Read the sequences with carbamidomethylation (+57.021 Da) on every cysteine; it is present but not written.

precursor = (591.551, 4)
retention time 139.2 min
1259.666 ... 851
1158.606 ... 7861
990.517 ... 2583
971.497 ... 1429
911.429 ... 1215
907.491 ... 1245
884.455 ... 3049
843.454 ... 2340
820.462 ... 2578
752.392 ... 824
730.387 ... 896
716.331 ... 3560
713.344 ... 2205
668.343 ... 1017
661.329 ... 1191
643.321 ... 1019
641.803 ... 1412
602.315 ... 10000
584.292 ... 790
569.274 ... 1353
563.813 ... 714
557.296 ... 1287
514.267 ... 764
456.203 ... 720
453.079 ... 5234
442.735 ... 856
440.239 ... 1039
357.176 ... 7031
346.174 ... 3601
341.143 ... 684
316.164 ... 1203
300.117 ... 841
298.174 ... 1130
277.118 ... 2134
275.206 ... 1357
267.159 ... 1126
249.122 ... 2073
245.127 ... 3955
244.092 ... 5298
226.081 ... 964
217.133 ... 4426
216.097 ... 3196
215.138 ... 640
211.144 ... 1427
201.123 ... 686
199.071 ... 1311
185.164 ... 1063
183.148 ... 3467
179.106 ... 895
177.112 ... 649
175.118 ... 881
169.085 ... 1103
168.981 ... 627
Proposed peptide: NEIVTDTSPFTPAFLQPDDKK
Assignment confidence: confident
Close rivals: none found
Matched intensity: 60%
Explained peaks:
m/z 201.123: internal VT
m/z 216.097: a2
m/z 217.133: internal PF-CO
m/z 226.081: b2-H2O
m/z 244.092: b2
m/z 245.127: internal PF
m/z 249.122: internal FT
m/z 275.206: y2
m/z 316.164: internal PAF
m/z 341.143: internal QPD
m/z 346.174: internal PFT
m/z 357.176: b3
m/z 456.203: internal PDDK
m/z 514.267: internal PFTPA
m/z 557.296: b5
m/z 602.315: y5
m/z 661.329: internal PFTPAF
m/z 713.344: y6-NH3
m/z 730.387: y6
m/z 752.392: y13 2+
m/z 843.454: y7
m/z 990.517: y8
m/z 1158.606: y10
m/z 1259.666: y11

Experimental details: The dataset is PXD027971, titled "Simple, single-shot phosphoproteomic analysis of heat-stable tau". The study's record names Macaca mulatta and Rattus norvegicus. Sample conditions: material: dorsolateral prefrontal cortex; time: 28.6 years of age; age group: aged; extract: heat-stable fraction, total lysate (unenriched). Protease: trypsin. Instrument | Q Exactive.